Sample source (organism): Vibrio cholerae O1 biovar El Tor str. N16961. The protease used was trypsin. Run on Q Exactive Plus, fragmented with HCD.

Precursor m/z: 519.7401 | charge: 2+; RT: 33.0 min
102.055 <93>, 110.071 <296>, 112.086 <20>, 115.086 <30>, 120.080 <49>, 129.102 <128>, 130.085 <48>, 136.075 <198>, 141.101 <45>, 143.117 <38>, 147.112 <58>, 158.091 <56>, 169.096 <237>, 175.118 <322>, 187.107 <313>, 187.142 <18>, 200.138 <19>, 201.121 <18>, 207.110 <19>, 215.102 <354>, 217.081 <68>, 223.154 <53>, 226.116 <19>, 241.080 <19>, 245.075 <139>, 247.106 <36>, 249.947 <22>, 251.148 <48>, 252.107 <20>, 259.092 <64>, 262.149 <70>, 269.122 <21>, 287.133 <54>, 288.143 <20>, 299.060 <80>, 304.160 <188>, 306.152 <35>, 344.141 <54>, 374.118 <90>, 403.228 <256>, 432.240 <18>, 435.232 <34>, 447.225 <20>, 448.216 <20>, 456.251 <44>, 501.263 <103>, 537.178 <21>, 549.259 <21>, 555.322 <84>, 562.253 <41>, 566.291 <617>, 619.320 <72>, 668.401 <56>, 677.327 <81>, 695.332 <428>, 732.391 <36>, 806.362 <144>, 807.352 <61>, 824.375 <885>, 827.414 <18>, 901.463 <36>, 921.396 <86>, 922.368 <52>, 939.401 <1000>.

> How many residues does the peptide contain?
Residue count: 8.

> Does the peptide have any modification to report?
Yes: deamidation on N2.

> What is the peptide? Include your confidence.
VN[Deamidated]EEYVER (very strong)

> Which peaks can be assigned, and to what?
102.055 → imm(E)
112.086 → imm(R-NH3)
136.075 → imm(Y)
158.091 → y1-NH3
175.118 → y1
187.107 → a2
215.102 → b2
217.081 → int. N[Deamidated]E-CO
241.080 → int. EE-H2O
245.075 → int. N[Deamidated]E
259.092 → int. EE
287.133 → y2-NH3
304.160 → y2
344.141 → b3
374.118 → int. N[Deamidated]EE
403.228 → y3
537.178 → int. N[Deamidated]EEY
549.259 → y4-NH3
566.291 → y4
677.327 → y5-H2O
695.332 → y5
806.362 → y6-H2O
807.352 → y6-NH3
824.375 → y6
921.396 → y7-H2O
922.368 → y7-NH3
939.401 → y7

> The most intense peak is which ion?
Peak m/z 939.401 -> y7: the last 7 residues (NEEYVER), charge 1+.

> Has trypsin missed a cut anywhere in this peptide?
No, none.

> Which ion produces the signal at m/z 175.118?
Assignment for m/z 175.118: y1, i.e. the last residue (R), charge 1+.

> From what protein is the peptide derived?
ATP synthase subunit alpha (atpA, Q9KNH3), residues 304 to 311.